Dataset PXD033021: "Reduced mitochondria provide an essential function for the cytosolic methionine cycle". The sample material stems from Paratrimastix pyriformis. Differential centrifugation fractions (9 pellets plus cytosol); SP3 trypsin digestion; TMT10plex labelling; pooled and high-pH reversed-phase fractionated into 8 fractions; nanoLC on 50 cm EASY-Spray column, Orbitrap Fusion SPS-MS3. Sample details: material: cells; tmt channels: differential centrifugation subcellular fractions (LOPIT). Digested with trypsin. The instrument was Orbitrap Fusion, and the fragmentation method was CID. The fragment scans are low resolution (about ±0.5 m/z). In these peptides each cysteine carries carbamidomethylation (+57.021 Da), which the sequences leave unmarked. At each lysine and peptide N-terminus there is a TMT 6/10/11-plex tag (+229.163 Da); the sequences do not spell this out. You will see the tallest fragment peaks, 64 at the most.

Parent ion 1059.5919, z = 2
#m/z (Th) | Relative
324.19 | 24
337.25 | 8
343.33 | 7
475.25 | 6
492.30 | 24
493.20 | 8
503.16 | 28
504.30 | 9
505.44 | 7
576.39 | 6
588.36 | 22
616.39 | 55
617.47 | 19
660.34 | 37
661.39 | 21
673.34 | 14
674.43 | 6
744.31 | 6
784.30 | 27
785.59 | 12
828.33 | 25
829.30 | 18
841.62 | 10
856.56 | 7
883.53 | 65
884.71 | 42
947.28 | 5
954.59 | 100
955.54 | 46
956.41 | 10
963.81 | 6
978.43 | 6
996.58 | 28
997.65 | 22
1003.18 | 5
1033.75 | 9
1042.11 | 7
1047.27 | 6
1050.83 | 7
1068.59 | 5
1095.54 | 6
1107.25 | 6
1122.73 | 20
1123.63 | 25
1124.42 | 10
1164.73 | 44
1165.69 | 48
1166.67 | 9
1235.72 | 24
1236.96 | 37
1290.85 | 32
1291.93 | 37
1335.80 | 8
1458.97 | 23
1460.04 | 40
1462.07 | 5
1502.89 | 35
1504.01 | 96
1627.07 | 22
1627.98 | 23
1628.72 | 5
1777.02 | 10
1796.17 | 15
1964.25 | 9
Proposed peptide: LCLPAVAPAPAPAPAPAPAH [firm]
Molecular formula: C95[13C]4H157N24[15N]O24S; Precursor error: +1.6 ppm; Cleavages seen: 11 of 19; From protein: Hydrolase (PAPYR_5102, A0ABQ8UNH1); Residues: 244-263; Species: Paratrimastix pyriformis
Ion assignments:
954.59  b7
883.53  b6
616.39  b3
955.54  b7 isotope
1164.73  y13
884.71  b6 isotope
660.34  y7
1502.89  y17
1290.85  b11
503.16  b2
996.58  y11
784.30  b5
828.33  y9
492.30  y5
324.19  y3
1235.72  y14
1627.98  b15 isotope
1458.97  b13
997.65  y11 isotope
1627.07  b15
588.36  a3
1122.73  b9
617.47  b3 isotope
1777.02  b17-H2O
1033.75  b8-H2O
504.30  b2 isotope
493.20  y5 isotope
343.33  b1
1050.83  precursor-H2O^2
978.43  y11-H2O